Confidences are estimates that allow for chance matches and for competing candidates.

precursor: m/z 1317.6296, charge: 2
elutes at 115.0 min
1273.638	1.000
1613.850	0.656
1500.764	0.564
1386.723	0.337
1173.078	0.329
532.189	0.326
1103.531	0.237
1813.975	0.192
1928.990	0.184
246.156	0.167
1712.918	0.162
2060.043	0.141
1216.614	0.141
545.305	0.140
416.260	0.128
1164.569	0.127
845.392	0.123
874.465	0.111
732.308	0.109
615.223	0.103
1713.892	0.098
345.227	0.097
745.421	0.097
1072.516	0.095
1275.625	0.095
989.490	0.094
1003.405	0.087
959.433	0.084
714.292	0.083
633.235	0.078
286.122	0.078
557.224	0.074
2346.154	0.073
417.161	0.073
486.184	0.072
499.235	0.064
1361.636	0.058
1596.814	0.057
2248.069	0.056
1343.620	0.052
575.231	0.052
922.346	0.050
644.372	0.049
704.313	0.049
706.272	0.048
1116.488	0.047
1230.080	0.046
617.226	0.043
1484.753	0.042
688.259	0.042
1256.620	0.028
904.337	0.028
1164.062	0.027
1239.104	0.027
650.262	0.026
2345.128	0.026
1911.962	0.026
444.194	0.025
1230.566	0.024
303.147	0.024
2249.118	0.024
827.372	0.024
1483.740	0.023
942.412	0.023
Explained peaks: 246.156: y2 +AR; 345.227: y3 +V; 416.260: y4 +A; 545.305: y5 +E; 644.372: y6 +V; 745.421: y7 +T; 874.465: y8 +E; 989.490: y9 +D; 1103.531: y10 +N; 1216.614: y11 +L; 1273.638: y12 +G; 1386.723: y13 +L; 1500.764: y14 +N; 1613.850: y15 +L; 1712.918: y16 +V; 1813.975: y17 +T; 1928.990: y18 +D; 2060.043: y19 +M; 2345.128: y22 +PGM; 1173.078: y22++; 444.194: b5; 575.231: b6 +M; 706.272: b7 +M; 922.346: b9 +DT; 1361.636: b13; 1256.620: y12-NH3; 1483.740: y14-NH3; 1596.814: y15-NH3; 1911.962: y18-NH3; 1164.062: y22-H2O++; 1164.569: y22-NH3++; 1230.080: y23-NH3++; 557.224: b6-H2O; 688.259: b7-H2O; 904.337: b9-H2O; 1003.405: b10-H2O; 1116.488: b11-H2O; 1343.620: b13-H2O; 286.122: int MPG; 417.161: int MPGM; 532.189: int PGMMD; 633.235: int PGMMDT
Candidate peptides:
- ASMPGMMDTVLNLGLNDETVEAVAR (secure)
Mods: none | Chemical formula: C109H184N30O39S3 | Precursor error: -2.0 ppm | Backbone bonds with an ion: 20 of 24 | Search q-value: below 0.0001 | Source protein: Pyruvate, phosphate dikinase (F7D13_11915, A0ABX6EMQ7) | Location: 101-125 | Stretches of unproven order: A1-M3, P4-G5, A24-R25

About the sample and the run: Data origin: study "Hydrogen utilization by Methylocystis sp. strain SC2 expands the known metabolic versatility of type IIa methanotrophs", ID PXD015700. Sample species: Methylocystis hydrogenophila. Recorded for this sample: strain: SC2; material: cells. Enzyme: trypsin. Source instrument: Q Exactive.